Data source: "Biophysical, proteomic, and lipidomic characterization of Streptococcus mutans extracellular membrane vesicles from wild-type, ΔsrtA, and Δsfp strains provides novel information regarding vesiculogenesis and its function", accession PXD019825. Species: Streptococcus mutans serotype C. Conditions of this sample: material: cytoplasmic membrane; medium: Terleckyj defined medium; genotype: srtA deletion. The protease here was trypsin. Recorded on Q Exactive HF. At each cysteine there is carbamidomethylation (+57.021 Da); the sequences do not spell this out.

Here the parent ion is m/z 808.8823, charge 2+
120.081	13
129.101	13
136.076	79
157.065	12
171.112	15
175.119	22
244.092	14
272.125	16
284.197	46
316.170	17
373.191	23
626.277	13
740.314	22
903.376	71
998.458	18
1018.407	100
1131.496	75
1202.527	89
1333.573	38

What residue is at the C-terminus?
Arginine (R)

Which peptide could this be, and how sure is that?
1) IGLMALDYNCYAGR (confidence 0.99)

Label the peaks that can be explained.
136.08 -> immonium Y; 171.11 -> b2; 175.12 -> y1; 284.20 -> b3; 316.17 -> internal LMA; 373.19 -> internal GLMA; 626.28 -> y5; 740.31 -> y6; 903.38 -> y7; 1018.41 -> y8; 1131.50 -> y9; 1202.53 -> y10; 1333.57 -> y11